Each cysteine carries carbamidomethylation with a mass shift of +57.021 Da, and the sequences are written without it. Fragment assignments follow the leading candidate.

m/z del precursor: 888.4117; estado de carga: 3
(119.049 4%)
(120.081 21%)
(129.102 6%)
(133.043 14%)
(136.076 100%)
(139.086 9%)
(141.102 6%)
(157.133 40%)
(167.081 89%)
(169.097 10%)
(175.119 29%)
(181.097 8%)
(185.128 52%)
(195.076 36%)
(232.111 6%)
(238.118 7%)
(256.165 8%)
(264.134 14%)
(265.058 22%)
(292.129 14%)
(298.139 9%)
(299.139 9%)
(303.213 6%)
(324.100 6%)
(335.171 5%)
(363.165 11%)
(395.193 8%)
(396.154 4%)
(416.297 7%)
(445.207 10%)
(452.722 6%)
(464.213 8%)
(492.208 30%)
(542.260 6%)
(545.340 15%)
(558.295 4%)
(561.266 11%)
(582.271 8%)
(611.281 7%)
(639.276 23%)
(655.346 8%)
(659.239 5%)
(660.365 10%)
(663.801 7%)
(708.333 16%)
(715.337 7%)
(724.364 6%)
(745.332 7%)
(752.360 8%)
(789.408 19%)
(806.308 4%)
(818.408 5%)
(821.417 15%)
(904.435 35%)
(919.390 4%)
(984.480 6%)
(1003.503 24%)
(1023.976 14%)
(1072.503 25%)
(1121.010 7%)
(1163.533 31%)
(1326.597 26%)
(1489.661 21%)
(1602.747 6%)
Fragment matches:
120.081  imm. F
133.043  imm. C(cam)
136.076  imm. Y
141.102  internal AP-CO
157.133  a2
169.097  internal AP
175.119  y1
185.128  b2
256.165  b3
265.058  internal PS(+79.97)
298.139  internal PAE
303.213  y2
324.100  internal YC
395.193  internal PPAE
416.297  y3
445.207  internal PAEF
452.722  y7^2
542.260  internal PPAEF
545.340  y4
558.295  internal PAEFI
582.271  y9^2
655.346  internal PPAEFI
659.239  internal PS(+79.97)PPAE
660.365  y5
663.801  y10^2
745.332  y11^2
789.408  y6
904.435  y7
1003.503  y8
1023.976  y16^2
1072.503  y17^2
1163.533  y9
1326.597  y10
1489.661  y11
1602.747  y12
Assignment: ALAPS(+79.97)PPAEFIYYCVDEDELKR - 99%
Modified residues: phosphorylation on S5
Theoretical neutral mass: 2662.2026 Da
Cleavages seen: 16 of 21
Neutral mass: 2662.213 Da
Stretches of unproven order: A1-L2, P4-S5, P7-F10

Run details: The sample was prepared from Homo sapiens. Sample conditions: health: multiple myeloma; strain: AMO-1; extract: phosphopeptide enrichment (Fe3+-IMAC). Proteins were digested with trypsin. The instrument in this experiment was Q Exactive Plus; ions were fragmented by HCD.